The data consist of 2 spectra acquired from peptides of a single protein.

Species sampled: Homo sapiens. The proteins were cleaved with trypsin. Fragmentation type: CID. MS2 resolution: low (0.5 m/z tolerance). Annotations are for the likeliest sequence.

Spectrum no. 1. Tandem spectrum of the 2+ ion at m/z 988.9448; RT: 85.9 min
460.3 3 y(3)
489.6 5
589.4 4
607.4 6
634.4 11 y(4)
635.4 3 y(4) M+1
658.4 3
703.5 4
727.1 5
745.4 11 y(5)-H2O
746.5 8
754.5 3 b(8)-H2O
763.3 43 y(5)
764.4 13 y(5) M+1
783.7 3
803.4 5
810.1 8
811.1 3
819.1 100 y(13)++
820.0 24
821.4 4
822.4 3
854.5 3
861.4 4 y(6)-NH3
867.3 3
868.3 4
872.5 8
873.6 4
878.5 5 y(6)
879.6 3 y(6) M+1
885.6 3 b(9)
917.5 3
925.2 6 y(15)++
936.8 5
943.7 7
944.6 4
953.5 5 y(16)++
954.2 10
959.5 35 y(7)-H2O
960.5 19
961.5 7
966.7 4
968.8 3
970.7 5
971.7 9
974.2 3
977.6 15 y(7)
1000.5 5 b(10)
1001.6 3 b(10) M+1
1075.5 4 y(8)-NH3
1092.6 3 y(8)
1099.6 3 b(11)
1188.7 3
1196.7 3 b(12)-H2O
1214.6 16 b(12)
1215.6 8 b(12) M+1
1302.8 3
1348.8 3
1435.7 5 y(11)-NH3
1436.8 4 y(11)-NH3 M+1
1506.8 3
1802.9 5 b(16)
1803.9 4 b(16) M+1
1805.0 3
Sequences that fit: {"AGPDLASC[Carbamidomethyl]LDVDEC[Propionamide]RER": 0.85, "anything else": 0.15}

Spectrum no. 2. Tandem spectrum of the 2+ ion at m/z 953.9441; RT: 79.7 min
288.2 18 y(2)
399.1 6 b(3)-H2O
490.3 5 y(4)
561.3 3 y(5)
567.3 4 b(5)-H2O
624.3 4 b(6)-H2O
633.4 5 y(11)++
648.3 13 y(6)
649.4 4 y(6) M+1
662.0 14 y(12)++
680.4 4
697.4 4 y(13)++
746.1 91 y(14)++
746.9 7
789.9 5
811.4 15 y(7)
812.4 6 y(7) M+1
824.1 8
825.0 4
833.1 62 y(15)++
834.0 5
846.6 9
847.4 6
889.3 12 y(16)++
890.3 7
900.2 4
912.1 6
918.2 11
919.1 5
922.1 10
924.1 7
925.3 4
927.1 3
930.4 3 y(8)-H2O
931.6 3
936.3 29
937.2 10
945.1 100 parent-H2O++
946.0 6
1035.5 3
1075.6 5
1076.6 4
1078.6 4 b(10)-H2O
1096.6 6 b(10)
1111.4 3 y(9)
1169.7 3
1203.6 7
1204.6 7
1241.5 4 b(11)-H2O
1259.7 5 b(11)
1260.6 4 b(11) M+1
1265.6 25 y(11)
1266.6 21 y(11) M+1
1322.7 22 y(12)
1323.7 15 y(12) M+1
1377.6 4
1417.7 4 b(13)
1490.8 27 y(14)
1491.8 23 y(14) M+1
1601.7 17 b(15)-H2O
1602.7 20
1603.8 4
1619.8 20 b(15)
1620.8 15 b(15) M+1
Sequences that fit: {"EIC[Propionamide]PAGPGYHYSASDLR": 0.90}

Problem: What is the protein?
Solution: Latent-transforming growth factor beta-binding protein 4 (LTBP4, Q8N2S1).